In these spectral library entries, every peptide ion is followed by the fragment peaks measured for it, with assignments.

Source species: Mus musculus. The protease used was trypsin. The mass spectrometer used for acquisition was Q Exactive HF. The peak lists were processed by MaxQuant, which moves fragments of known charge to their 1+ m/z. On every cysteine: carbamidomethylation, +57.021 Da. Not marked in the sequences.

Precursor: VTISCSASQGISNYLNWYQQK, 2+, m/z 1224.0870
187.142 = 17%
201.123 = 35% b2
222.125 = 10%
239.112 = 14%
240.133 = 21%
248.069 = 24% int SC
257.125 = 11% int QQ
257.161 = 20% y2-H2O
258.144 = 34% y2-NH3
275.171 = 22% y2
284.161 = 16% int TIS-H2O
292.130 = 18% int YQ
296.196 = 29% b3-H2O
301.128 = 11% int NW
302.170 = 14% int TIS
317.090 = 19%
329.184 = 9%
343.141 = 10%
368.191 = 12%
374.672 = 11%
385.218 = 51% y3-H2O
386.202 = 65% y3-NH3
388.130 = 28%
403.229 = 20% y3
406.140 = 13% int SCSA
426.186 = 11%
431.180 = 10%
523.024 = 10%
541.304 = 10%
566.293 = 93% y4
584.246 = 13%
588.251 = 12%
752.373 = 92% y5
849.396 = 16% y6-NH3
866.413 = 100% y6
979.489 = 46% y7
1129.818 = 12%
1256.595 = 22% y9
1343.613 = 54% y10
1344.638 = 32%
1456.735 = 14% y11
1513.728 = 33% y12
1728.840 = 17% y14
1730.855 = 12%
P(correct): 99%

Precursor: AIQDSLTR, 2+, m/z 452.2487
70.065 = 14%
72.081 = 87%
74.060 = 9% imm T
84.044 = 14% imm Q-NH3
84.081 = 9%
85.010 = 4%
86.096 = 100% imm L/I
88.039 = 5% imm D
101.071 = 18% imm Q
102.055 = 4%
104.053 = 5%
110.071 = 16%
112.075 = 3%
115.021 = 3%
116.070 = 3%
120.080 = 19%
129.102 = 17%
130.086 = 7%
136.075 = 11%
147.113 = 10%
155.117 = 4%
156.076 = 20%
157.133 = 62% a2
157.146 = 3%
158.092 = 4% y1-NH3
159.091 = 7%
159.112 = 24%
161.092 = 4%
169.097 = 4%
170.060 = 6%
173.128 = 14%
175.118 = 14% y1
178.053 = 7%
181.061 = 3%
183.113 = 4%
185.128 = 12% b2
187.107 = 18%
187.144 = 7%
189.087 = 7%
199.071 = 3%
200.139 = 6%
201.124 = 6%
210.025 = 7%
215.138 = 4%
225.099 = 5%
228.133 = 3%
241.997 = 4%
243.109 = 10%
256.127 = 3%
258.144 = 3%
262.140 = 5%
268.164 = 5%
276.166 = 12% y2
303.175 = 5%
339.165 = 3%
355.196 = 3%
375.229 = 8%
389.246 = 4% y3
431.185 = 5%
476.279 = 15% y4
591.303 = 11% y5
617.286 = 3%
701.356 = 14% y6-H2O
719.361 = 6% y6
P(correct): 99%

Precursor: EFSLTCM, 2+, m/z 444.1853
73.046 = 33%
74.060 = 11% imm T
84.044 = 4% imm E-H2O
86.096 = 46% imm L/I
88.021 = 4%
89.059 = 3%
90.000 = 3%
91.057 = 21%
102.054 = 8% a1
104.052 = 53% imm M
116.016 = 18%
119.081 = 14%
120.080 = 23% imm F
125.070 = 2%
133.031 = 27%
133.042 = 56% imm C(cam)
149.044 = 22%
150.057 = 67% y1
153.065 = 6%
155.117 = 2%
167.054 = 21%
171.075 = 2%
173.127 = 11%
182.086 = 2%
186.090 = 4%
197.128 = 4%
199.053 = 8%
201.122 = 8%
213.086 = 3%
215.138 = 4%
216.079 = 4%
223.062 = 4%
225.041 = 8%
227.047 = 3%
231.112 = 27%
234.089 = 3%
235.106 = 3%
244.073 = 3%
245.057 = 5%
247.055 = 4%
248.039 = 2%
249.122 = 15% a2
259.106 = 12% b2-H2O
262.084 = 13%
277.117 = 5% b2
284.159 = 16% int SLT-H2O
292.076 = 11% y2-H2O
293.059 = 8%
302.168 = 7% int SLT
310.087 = 20% y2
328.128 = 9%
341.016 = 21%
342.995 = 5%
346.137 = 20% b3-H2O
359.026 = 100%
364.148 = 6% b3
411.134 = 2% y3
413.216 = 8%
429.173 = 2%
431.227 = 7%
441.211 = 2%
459.221 = 2% b4-H2O
542.257 = 10%
560.269 = 6% b5-H2O
P(correct): 98%